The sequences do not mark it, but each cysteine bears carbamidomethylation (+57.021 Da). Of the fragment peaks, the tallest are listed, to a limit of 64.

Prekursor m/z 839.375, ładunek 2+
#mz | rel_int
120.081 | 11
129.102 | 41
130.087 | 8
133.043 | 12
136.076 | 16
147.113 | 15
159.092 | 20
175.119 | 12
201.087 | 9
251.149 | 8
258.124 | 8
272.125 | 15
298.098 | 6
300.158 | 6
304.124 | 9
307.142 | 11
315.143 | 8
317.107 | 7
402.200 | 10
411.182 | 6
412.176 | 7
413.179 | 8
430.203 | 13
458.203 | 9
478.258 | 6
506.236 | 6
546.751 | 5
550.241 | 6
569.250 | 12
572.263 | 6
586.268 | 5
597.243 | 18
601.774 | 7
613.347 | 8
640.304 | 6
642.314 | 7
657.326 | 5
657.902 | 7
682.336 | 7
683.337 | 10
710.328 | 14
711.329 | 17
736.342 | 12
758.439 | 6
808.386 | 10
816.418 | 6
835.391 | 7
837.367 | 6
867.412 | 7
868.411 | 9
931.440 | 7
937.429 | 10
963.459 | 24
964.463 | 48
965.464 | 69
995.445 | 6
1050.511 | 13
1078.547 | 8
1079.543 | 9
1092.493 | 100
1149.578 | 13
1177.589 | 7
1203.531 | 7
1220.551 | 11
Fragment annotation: 175.119 = y1 +R | 550.241 = y5 | 736.342 = y7 +SV | 995.445 = y9 +CV | 1092.493 = y10 +P | 546.751 = y10^2 | 1220.551 = y11 +Q | 201.087 = b2 +AE | 272.125 = b3 +A | 458.203 = b4 +W | 586.268 = b5 +Q | 1203.531 = y11-17 | 601.774 = y11-18^2 | 133.043 = imm C(cam) | 159.092 = imm W
Likeliest peptide: AEAWQPCVSVSACGR
Assignment confidence: 99%
Modified residues: only the fixed ones
Formula: C69H108N22O23S2
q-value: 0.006
From protein: DJ-1/PfpI domain-containing protein (PMEA_00004279, A0AAU9WCP5)
Location: 221-235
Order not shown by the fragments: A1-E2, C7-V8, S9-V10, S11-G14

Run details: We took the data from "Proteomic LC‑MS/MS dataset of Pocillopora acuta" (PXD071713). The analysed material came from Pocillopora acuta. Pools of 10 larvae extracted with TFA and neutralised with Tris, reduced (TCEP), alkylated (chloroacetamide), trypsin-digested and C18-desalted. NanoLC on CSH C18 with a 45 min gradient, Q Exactive HF, positive ESI, Top20 DDA. Experimental condition: material: whole larvae (pool of 10); time: stage 4 settler. Proteolytic enzyme: trypsin. MS2 spectra: HCD, acquired on Q Exactive HF.